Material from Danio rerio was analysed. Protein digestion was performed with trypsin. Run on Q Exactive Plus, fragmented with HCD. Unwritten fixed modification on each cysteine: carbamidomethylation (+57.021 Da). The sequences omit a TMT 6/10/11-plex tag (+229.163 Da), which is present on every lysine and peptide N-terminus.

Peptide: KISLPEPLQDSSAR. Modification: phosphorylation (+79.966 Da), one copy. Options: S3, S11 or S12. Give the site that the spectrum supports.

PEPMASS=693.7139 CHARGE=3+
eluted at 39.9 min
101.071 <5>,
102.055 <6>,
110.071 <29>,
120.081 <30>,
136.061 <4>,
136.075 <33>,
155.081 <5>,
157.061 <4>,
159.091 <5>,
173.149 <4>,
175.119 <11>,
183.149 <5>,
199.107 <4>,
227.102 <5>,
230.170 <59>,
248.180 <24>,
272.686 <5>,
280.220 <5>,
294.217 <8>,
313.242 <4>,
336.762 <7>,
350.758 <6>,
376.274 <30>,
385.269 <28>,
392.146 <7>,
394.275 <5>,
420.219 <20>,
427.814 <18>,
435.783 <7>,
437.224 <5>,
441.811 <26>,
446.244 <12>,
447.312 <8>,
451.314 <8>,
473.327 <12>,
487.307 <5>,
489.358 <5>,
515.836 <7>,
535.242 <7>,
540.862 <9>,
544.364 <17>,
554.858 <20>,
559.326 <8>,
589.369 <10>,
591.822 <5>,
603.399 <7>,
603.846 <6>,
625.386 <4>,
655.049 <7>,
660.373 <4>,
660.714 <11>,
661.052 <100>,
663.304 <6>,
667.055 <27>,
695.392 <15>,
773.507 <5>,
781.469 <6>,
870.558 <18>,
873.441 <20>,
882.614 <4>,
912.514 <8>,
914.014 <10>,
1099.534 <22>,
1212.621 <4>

Answer: S3 (KIS(+79.97)LPEPLQDSSAR). The observation of y4 at 420.219, y8 at 873.441 and y10 at 1099.534 is consistent with S3 and inconsistent with S11. S3 fits y4 at 420.219, y8 at 873.441 and y10 at 1099.534; the alternative, S12, fails to.

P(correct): 99%
Fragment assignments: y1 175.12 | y4 420.22 | y5 535.24 | y6 663.30 | y8 873.44 | y8^2 437.22 | y10 1099.53 | y11 1212.62 | b1^2 294.22 | b2^2 350.76 | b6^2 603.85 | b3-98^2 385.27 | b4-98 882.61 | b4-98^2 441.81 | b6-98^2 554.86 | b10-98^2 781.47 | prec-98^3 661.05 | immonium Q 101.07 | immonium E 102.06 | whole tag 230.17